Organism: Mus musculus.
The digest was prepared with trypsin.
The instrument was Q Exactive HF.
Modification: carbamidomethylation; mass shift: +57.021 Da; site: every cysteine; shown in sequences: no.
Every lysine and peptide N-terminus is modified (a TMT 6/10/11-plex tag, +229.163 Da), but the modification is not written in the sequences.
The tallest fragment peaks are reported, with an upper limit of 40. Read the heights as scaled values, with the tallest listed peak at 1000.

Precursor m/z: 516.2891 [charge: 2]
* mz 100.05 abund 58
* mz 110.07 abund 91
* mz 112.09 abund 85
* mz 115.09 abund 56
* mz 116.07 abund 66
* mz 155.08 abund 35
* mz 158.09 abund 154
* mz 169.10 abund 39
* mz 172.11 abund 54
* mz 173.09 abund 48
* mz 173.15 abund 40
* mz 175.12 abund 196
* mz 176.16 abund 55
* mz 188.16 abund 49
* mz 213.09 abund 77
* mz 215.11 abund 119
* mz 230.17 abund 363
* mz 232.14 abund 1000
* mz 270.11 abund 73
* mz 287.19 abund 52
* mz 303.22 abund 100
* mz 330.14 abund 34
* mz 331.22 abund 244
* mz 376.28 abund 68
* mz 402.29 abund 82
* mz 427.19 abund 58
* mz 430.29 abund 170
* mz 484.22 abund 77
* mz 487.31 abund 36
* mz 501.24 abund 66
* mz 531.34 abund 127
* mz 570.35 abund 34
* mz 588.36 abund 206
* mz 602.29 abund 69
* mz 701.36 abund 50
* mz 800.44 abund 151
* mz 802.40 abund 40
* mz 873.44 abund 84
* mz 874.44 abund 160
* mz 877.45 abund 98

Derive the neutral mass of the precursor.
In daltons, 1030.564, from (m/z − 1.00728) × 2.

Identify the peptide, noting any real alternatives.
TVTGPDGR
Probability: 99%
Could also be: -

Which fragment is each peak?
| m/z | ion |
|---|---|
| 232.14 | y2 |
| 230.17 | whole tag |
| 331.22 | b1 |
| 588.36 | b4 |
| 175.12 | y1 |
| 430.29 | b2 |
| 158.09 | y1-NH3 |
| 800.44 | b6 |
| 531.34 | b3 |
| 215.11 | y2-NH3 |
| 303.22 | a1 |
| 112.09 | imm R-NH3 |
| 402.29 | a2 |
| 484.22 | y5-NH3 |
| 213.09 | int PD |
| 270.11 | int GPD |
| 602.29 | y6 |
| 501.24 | y5 |
| 427.19 | y4-NH3 |
| 701.36 | y7 |
| 155.08 | int GP |
| 570.35 | b4-H2O |
| 330.14 | y3-NH3 |

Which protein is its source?
Fibrinogen alpha chain (Fga, E9PV24), residues 415 to 422 (not unique: other genes encoding it, 1).